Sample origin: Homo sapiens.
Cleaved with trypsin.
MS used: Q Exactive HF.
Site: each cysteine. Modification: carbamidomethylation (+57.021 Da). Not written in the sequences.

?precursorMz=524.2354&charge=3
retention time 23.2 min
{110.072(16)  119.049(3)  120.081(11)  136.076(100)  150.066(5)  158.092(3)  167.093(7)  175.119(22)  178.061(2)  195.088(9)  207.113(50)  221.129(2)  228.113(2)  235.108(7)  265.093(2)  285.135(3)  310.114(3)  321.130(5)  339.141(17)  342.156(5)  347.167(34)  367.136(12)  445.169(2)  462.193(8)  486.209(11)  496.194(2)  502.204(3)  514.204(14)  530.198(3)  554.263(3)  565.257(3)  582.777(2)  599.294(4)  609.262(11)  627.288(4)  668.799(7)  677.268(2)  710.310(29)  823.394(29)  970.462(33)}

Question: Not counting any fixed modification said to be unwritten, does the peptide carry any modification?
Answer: Negative.

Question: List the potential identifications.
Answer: AYGDGHFITFDGDR 0.99

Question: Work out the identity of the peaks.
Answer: y1 (175.119), y3 (347.167), y4 (462.193), y5 (609.262), y6 (710.310), y7 (823.394), y8 (970.462), y9^2 (554.263), y10^2 (582.777), y12^2 (668.799), b2 (235.108), y1-NH3 (158.092), y4-NH3 (445.169), a2 (207.113), internal-GH-CO (167.093), internal-GH (195.088), internal-HF (285.135), internal-DGH (310.114), internal-GHF (342.156), internal-GDGH (367.136), Imm-H (110.072), Imm-F (120.081), Imm-Y (136.076)

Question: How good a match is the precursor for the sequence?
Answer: -0.3 ppm, based on a calculated m/z of 524.2355.

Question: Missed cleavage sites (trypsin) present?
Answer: No site was missed.

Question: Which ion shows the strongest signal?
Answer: That's Imm-Y at m/z 136.076, in other words the immonium ion of tyrosine.

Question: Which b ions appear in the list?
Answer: b2.